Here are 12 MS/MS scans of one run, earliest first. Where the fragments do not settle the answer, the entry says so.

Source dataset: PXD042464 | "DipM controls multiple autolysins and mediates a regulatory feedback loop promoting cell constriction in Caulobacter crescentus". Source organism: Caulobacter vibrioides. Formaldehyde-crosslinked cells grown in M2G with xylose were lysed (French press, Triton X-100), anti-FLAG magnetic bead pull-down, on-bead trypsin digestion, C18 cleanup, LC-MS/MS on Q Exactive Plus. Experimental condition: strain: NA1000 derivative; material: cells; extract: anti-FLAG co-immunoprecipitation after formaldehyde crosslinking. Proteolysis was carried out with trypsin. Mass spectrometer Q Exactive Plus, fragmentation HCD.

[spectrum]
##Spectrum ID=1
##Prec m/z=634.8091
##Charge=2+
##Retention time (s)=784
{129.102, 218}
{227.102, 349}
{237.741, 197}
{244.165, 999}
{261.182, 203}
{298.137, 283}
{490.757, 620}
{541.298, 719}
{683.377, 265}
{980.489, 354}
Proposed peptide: SSNPEAAAPAEPK [good]
Calculated monoisotopic mass: 1267.6044 Da | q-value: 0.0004
Fragment matches:
* 244.165 = y2
* 541.298 = y5
* 683.377 = y7
* 490.757 = y10++
* 129.102 = y1-H2O
* 227.102 = PE internal
* 298.137 = PEA internal

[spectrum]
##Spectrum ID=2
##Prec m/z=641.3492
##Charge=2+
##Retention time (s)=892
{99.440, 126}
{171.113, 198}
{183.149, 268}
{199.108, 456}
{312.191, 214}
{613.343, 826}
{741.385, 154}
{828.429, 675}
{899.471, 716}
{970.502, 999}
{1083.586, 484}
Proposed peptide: TPIAASQPAAAQR [good]
Calculated monoisotopic mass: 1280.6837 Da | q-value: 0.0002
Fragment matches:
* 613.343 = y6
* 828.429 = y8
* 899.471 = y9
* 970.502 = y10
* 1083.586 = y11
* 199.108 = b2
* 312.191 = b3
* 171.113 = a2

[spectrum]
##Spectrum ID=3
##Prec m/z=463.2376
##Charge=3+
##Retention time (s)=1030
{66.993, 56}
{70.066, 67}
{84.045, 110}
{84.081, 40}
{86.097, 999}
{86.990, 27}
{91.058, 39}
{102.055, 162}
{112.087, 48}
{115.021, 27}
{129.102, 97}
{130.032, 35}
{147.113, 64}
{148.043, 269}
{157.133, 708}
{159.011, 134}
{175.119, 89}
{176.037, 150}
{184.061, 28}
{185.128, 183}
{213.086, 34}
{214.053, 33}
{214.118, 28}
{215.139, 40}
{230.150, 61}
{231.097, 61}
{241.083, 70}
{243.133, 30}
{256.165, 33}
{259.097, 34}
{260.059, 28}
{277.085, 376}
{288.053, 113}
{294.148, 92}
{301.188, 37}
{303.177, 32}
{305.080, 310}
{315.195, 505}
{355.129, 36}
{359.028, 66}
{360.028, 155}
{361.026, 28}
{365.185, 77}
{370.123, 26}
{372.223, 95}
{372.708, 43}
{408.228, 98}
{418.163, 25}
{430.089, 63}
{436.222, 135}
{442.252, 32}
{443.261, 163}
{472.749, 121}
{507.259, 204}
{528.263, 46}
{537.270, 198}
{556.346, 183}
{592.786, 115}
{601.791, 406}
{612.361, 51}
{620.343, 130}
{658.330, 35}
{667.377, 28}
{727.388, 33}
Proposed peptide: ALEEEADGLRQR isolated at M+1 [firm]
Calculated monoisotopic mass: 1385.6899 Da | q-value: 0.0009
Fragment matches:
* 175.119 = y1
* 303.177 = y2
* 315.195 = y5++
* 372.708 = y6++
* 408.228 = y7++
* 472.749 = y8++
* 537.270 = y9++
* 601.791 = y10++
* 658.330 = y11++
* 185.128 = b2
* 442.252 = y3-NH3
* 612.361 = y5-NH3
* 727.388 = y6-NH3
* 528.263 = y9-H2O++
* 592.786 = y10-H2O++
* 157.133 = a2
* 215.139 = LE-CO internal
* 243.133 = LE internal
* 84.045 = immonium E-H2O
* 86.097 = immonium L/I
* 102.055 = immonium E
* 112.087 = immonium R-NH3

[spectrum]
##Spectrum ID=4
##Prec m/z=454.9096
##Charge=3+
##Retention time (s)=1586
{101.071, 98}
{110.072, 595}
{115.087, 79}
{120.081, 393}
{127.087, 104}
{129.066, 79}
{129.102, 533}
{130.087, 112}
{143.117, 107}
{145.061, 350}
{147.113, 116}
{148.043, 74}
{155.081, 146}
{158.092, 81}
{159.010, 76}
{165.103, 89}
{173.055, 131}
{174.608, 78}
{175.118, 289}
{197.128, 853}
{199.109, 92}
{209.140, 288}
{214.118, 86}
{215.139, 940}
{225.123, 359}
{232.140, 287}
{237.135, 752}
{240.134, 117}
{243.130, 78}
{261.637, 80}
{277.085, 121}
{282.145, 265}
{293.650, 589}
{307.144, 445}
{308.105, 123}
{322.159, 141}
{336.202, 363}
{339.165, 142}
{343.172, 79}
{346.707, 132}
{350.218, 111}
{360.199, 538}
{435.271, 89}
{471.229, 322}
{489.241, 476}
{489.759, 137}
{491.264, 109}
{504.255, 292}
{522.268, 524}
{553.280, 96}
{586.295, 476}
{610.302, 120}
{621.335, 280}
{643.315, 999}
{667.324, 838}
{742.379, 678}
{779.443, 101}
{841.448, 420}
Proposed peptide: N[Deamidated]GIVHVVGPEQGR [firm]
Calculated monoisotopic mass: 1361.7052 Da | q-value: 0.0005
Fragment matches:
* 175.118 = y1
* 232.140 = y2
* 360.199 = y3
* 489.241 = y4
* 586.295 = y5
* 293.650 = y5++
* 643.315 = y6
* 322.159 = y6++
* 742.379 = y7
* 841.448 = y8
* 489.759 = y9++
* 173.055 = b2
* 522.268 = b5
* 261.637 = b5++
* 621.335 = b6
* 158.092 = y1-NH3
* 343.172 = y3-NH3
* 471.229 = y4-H2O
* 504.255 = b5-H2O
* 145.061 = a2
* 127.087 = GP-CO internal
* 155.081 = GP internal
* 209.140 = VH-CO internal
* 237.135 = VH internal
* 336.202 = VHV internal
* 350.218 = IVH internal
* 435.271 = VHVV internal
* 101.071 = immonium Q
* 110.072 = immonium H

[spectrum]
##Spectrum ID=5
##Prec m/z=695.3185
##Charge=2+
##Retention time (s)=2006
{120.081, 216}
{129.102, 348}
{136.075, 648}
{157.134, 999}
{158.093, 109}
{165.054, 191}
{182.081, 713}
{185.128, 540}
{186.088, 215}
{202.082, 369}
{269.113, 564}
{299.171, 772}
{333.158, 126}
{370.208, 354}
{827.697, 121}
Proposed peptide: AINAFSNSTTNSY [good]
Calculated monoisotopic mass: 1388.6208 Da | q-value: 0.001
Fragment matches:
* 182.081 = y1
* 269.113 = y2
* 185.128 = b2
* 299.171 = b3
* 370.208 = b4
* 157.134 = a2
* 158.093 = NA-CO internal
* 186.088 = NA internal
* 202.082 = SN internal
* 333.158 = NAF internal
* 120.081 = immonium F
* 136.075 = immonium Y

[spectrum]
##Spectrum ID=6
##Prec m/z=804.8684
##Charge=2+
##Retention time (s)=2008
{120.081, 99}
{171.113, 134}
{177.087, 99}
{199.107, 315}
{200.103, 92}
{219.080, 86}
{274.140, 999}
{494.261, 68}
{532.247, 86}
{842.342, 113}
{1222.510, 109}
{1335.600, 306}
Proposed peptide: AGAFEDNHPPDALPTG [good]
Calculated monoisotopic mass: 1607.7216 Da | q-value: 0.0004
Fragment matches:
* 177.087 = y2
* 274.140 = y3
* 200.103 = b3
* 842.342 = b8
* 1222.510 = b12
* 1335.600 = b13
* 171.113 = PT-CO internal
* 199.107 = PT internal
* 494.261 = PPDAL internal
* 120.081 = immonium F

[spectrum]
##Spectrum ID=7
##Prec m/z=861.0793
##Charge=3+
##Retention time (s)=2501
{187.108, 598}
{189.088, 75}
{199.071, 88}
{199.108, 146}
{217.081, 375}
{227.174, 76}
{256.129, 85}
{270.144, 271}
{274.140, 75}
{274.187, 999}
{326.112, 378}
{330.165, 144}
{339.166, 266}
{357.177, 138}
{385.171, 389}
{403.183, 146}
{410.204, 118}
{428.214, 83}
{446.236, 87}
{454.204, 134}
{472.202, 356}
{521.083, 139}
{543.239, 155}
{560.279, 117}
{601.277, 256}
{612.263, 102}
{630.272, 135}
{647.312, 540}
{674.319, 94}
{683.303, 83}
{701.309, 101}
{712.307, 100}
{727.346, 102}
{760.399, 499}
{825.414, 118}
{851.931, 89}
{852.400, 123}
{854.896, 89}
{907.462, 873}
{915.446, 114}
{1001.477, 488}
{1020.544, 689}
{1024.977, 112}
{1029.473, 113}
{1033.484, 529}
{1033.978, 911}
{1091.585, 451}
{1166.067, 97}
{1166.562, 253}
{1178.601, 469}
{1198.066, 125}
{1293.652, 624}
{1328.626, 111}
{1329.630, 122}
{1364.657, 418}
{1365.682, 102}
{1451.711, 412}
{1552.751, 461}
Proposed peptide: SVSELPIM[Oxidation]HQDWLNGKEFKC[Trioxidation]R [fair]; alternatively SVSELP[Oxidation]IMHQDWLNGKEFKC[Trioxidation]R [speculative]
Positional isomers that this scan does not fully resolve.
Fragment matches (top candidate):
* 326.112 = y2
* 454.204 = y3
* 601.277 = y4
* 915.446 = y7
* 1029.473 = y8
* 854.896 = y13++
* 1033.484 = y16++
* 1198.066 = y19++
* 187.108 = b2
* 274.140 = b3
* 403.183 = b4
* 1552.751 = b13
* 712.307 = y5-H2O
* 1024.977 = y16-NH3++
* 1166.067 = y19-CH4SO++
* 256.129 = b3-H2O
* 385.171 = b4-H2O
* 330.165 = SEL internal
* 1033.978 = y16++ isotope
* 1166.562 = y19-CH4SO++ isotope

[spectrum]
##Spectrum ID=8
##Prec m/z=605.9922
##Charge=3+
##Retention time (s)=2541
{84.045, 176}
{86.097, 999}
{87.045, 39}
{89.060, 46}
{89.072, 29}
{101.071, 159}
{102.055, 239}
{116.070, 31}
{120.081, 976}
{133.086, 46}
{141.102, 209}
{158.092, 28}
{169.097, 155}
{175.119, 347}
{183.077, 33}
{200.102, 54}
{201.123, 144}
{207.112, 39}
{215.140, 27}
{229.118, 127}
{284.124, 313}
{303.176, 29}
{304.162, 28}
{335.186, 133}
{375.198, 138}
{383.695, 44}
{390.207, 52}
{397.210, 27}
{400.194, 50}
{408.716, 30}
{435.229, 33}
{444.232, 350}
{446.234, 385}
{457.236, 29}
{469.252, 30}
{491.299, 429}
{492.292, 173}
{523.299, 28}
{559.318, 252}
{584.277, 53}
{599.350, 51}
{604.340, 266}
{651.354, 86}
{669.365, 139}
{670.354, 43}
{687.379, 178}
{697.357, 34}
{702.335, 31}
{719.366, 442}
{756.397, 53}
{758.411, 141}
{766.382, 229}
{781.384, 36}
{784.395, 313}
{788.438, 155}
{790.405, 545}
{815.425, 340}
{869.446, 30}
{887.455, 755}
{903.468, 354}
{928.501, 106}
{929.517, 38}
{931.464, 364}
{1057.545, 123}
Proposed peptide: LSRIETDLEAQLAAER isolated at M+1 [firm]
Calculated monoisotopic mass: 1813.9534 Da | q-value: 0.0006
Fragment matches:
* 175.119 = y1
* 304.162 = y2
* 375.198 = y3
* 446.234 = y4
* 559.318 = y5
* 687.379 = y6
* 758.411 = y7
* 887.455 = y8
* 444.232 = y8++
* 201.123 = b2
* 599.350 = b5
* 815.425 = b7
* 928.501 = b8
* 1057.545 = b9
* 756.397 = b14++
* 158.092 = y1-NH3
* 669.365 = y6-H2O
* 670.354 = y6-NH3
* 335.186 = y6-H2O++
* 869.446 = y8-H2O
* 435.229 = y8-H2O++
* 200.102 = AQ internal
* 229.118 = DL internal
* 84.045 = immonium E-H2O
* 86.097 = immonium L/I
* 101.071 = immonium Q
* 102.055 = immonium E

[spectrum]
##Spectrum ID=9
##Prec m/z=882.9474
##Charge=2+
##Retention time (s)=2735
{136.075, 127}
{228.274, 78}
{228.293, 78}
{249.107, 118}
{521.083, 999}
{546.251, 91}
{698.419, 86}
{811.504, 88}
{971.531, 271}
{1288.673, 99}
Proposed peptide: KGVTVNVIC[Carbamidomethyl]PGYIDTE [good]
Calculated monoisotopic mass: 1763.8764 Da | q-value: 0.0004
Fragment matches:
* 249.107 = y2
* 698.419 = b7
* 811.504 = b8
* 971.531 = b9
* 1288.673 = b12
* 136.075 = immonium Y

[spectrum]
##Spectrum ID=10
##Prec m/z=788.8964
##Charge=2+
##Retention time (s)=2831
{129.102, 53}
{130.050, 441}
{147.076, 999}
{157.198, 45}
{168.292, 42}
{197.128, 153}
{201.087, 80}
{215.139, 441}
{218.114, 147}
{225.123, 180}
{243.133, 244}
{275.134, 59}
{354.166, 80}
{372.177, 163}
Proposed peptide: EIELADKFENLGAQ [good]
Calculated monoisotopic mass: 1575.7781 Da | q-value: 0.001
Fragment matches:
* 147.076 = y1
* 218.114 = y2
* 275.134 = y3
* 243.133 = b2
* 372.177 = b3
* 130.050 = y1-NH3
* 201.087 = y2-NH3
* 225.123 = b2-H2O
* 354.166 = b3-H2O
* 215.139 = a2

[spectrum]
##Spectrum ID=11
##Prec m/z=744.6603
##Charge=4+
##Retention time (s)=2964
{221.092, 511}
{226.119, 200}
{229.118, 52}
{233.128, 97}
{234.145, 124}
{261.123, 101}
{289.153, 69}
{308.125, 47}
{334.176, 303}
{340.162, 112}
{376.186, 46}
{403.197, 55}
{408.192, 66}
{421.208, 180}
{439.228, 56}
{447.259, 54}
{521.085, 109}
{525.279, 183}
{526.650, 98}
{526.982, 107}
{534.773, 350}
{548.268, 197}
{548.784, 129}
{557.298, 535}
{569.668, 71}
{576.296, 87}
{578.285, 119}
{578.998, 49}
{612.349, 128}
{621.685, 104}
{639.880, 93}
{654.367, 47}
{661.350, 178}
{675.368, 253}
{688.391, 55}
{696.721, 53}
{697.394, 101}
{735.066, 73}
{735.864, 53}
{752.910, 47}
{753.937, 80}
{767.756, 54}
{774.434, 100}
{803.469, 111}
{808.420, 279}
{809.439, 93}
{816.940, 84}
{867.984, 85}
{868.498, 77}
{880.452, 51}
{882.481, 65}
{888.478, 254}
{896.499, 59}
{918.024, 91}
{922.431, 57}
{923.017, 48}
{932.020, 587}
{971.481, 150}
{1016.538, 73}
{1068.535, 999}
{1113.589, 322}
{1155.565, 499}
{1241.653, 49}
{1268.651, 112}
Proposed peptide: GVRPDLGLK[Methyl]EAKDLVEGAPQNVVENVSK [speculative]; alternatively GVRPDLGLKEAK[Methyl]DLVEGAPQNVVENVSK [speculative]; alternatively GVRPDLGLKE[Methyl]AKDLVEGAPQNVVENVSK [speculative]
Positional isomers that this scan does not fully resolve.
Fragment matches (top candidate):
* 234.145 = y2
* 447.259 = y4
* 576.296 = y5
* 675.368 = y6
* 774.434 = y7
* 888.478 = y8
* 1016.538 = y9
* 1113.589 = y10
* 557.298 = y10++
* 1241.653 = y12
* 525.279 = b5
* 639.880 = b12++
* 697.394 = b13++
* 753.937 = b14++
* 803.469 = b15++
* 867.984 = b16++
* 578.998 = b16+++
* 896.499 = b17++
* 932.020 = b18++
* 621.685 = b18+++
* 696.721 = b20+++
* 767.756 = b22+++
* 548.784 = y10-NH3++
* 688.391 = b13-H2O++
* 923.017 = b18-H2O++
* 226.119 = GAP internal
* 340.162 = PQN internal
* 439.228 = PQNV internal

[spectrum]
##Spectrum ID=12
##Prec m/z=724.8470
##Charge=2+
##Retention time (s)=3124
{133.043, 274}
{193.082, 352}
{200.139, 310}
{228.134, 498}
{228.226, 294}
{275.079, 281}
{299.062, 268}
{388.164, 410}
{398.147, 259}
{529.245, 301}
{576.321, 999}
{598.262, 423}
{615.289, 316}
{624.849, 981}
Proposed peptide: NLC[Carbamidomethyl]NIPC[Carbamidomethyl]SALLSS [good]
Calculated monoisotopic mass: 1447.6799 Da | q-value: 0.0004
Fragment matches:
* 193.082 = y2
* 228.134 = b2
* 388.164 = b3
* 615.289 = b5
* 598.262 = b5-NH3
* 200.139 = a2
* 529.245 = PC[Carbamidomethyl]SAL internal
* 133.043 = immonium C(cam)